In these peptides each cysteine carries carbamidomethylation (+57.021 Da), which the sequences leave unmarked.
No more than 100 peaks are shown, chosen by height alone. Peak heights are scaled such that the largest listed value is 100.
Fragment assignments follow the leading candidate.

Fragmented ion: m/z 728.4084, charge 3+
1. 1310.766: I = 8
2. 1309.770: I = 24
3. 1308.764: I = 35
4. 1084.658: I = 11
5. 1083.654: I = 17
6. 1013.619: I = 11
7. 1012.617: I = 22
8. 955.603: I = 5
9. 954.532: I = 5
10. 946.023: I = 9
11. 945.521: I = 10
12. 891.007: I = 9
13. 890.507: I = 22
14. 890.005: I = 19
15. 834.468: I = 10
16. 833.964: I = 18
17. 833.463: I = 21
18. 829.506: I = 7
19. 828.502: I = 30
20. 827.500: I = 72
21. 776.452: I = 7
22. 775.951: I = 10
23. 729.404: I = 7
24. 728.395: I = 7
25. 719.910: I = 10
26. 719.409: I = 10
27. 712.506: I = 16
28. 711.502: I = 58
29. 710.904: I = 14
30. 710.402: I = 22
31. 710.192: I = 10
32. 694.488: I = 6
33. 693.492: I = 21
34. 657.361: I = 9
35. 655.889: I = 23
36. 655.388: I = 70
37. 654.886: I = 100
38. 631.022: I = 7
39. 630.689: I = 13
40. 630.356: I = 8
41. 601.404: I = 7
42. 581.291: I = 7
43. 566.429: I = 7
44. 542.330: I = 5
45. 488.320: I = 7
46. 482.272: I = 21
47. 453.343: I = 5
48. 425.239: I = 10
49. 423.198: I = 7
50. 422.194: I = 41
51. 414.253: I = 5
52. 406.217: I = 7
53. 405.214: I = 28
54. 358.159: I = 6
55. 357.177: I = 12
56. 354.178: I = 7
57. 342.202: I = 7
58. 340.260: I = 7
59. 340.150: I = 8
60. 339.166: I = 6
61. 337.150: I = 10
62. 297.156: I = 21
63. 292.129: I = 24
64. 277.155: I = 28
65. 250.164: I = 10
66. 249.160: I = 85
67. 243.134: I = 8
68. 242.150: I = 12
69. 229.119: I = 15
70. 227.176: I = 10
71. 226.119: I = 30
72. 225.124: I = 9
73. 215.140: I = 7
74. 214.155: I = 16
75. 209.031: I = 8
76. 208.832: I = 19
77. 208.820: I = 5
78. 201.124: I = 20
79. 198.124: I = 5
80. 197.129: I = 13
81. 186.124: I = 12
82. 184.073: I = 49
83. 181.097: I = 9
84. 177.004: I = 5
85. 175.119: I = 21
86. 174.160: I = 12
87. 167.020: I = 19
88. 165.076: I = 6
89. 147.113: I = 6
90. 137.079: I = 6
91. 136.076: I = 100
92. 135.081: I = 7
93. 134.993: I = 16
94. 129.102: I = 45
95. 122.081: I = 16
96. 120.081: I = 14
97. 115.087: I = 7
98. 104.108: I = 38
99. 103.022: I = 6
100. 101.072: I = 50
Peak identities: 101.072 (imm(Q)), 136.076 (imm(Y)), 137.079 (imm(Y) M+1), 175.119 (y1), 186.124 (int. GK), 197.129 (int. IT-H2O), 198.124 (int. PQ-CO), 201.124 (int. LD-CO), 214.155 (int. QL-CO), 215.140 (int. IT), 225.124 (int. IE-H2O), 226.119 (int. PQ), 229.119 (int. LD), 242.150 (int. QL), 243.134 (int. IE), 249.160 (a2), 250.164 (a2 M+1), 277.155 (b2), 292.129 (int. YQ), 297.156 (int. PQA), 340.150 (int. DIE-H2O), 342.202 (int. LDI), 354.178 (int. PQAG), 357.177 (int. QLD), 358.159 (int. DIE), 405.214 (b3), 406.217 (b3 M+1), 414.253 (y7++), 482.272 (int. PQAGK), 488.320 (y4), 542.330 (y10++), 601.404 (y5), 654.886 (y12++), 655.388 (y12++ M+1), 655.889 (y12++ M+2), 710.402 (y13-H2O++), 710.904 (y13-H2O++ M+1), 719.409 (y13++), 719.910 (y13++ M+1), 775.951 (y14++), 776.452 (y14++ M+1), 827.500 (y7), 828.502 (y7 M+1), 829.506 (y7 M+2), 833.463 (y15++), 833.964 (y15++ M+1), 834.468 (y15++ M+2), 890.005 (y16++), 890.507 (y16++ M+1), 891.007 (y16++ M+2), 945.521 (y17-NH3++), 946.023 (y17-NH3++ M+1), 955.603 (y8), 1012.617 (y9), 1013.619 (y9 M+1), 1083.654 (y10), 1084.658 (y10 M+1), 1308.764 (y12), 1309.770 (y12 M+1), 1310.766 (y12 M+2)
Best match: LYQLDIEPQAGKPEITIVR - high
Mods: none
Formula: C99H163N25O30
Cleavages seen: 13 of 18
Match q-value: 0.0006
Precursor neutral mass: 2182.203 Da
Order taken from the database: L1-Y2, P8-Q9, P13-E14, T16-V18

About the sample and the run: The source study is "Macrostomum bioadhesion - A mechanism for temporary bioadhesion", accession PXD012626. The biological source of the sample is Macrostomum lignano. Conditions of this sample: strain: DV1. Enzymatic digestion was performed using trypsin. How were the spectra acquired? On Q Exactive, using HCD.